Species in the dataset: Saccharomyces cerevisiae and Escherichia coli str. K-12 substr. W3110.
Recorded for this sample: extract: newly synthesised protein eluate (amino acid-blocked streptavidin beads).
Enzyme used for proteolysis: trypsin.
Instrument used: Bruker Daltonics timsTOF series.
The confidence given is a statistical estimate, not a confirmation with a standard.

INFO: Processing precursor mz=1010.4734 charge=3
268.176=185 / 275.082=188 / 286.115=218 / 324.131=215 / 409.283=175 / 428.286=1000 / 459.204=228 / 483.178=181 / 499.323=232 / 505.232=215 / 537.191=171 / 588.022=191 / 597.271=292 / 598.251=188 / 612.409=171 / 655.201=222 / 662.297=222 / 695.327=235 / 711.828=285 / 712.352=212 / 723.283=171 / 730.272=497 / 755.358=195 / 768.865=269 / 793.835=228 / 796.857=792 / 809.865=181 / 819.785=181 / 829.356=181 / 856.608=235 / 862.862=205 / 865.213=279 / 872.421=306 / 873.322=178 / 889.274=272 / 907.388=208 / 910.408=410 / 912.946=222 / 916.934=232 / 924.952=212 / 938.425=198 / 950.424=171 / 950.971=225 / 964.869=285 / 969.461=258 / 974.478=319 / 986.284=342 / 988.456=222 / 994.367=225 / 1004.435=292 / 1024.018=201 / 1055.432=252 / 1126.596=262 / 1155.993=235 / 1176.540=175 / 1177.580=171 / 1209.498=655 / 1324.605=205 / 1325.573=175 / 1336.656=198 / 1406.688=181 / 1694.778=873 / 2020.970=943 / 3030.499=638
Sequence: (+43.01)-GANFDKYAGQDIVSNASC(+57.02)TTNC(+57.02)LAPLAK
Match confidence: 0.35
Lower-ranked matches: other 0.65
Fragment assignments: b3 286.115; y4 428.286; int(NC(+57.02)LA) 459.204; y5 499.323; y6 612.409; b12 2+ 662.297; y13-NH3 2+ 695.327; b13 2+ 711.828; b14 2+ 755.358; b8 910.408; y22 2+ 1177.580; b22 2+ 1209.498; y13 1406.688; b16 1694.778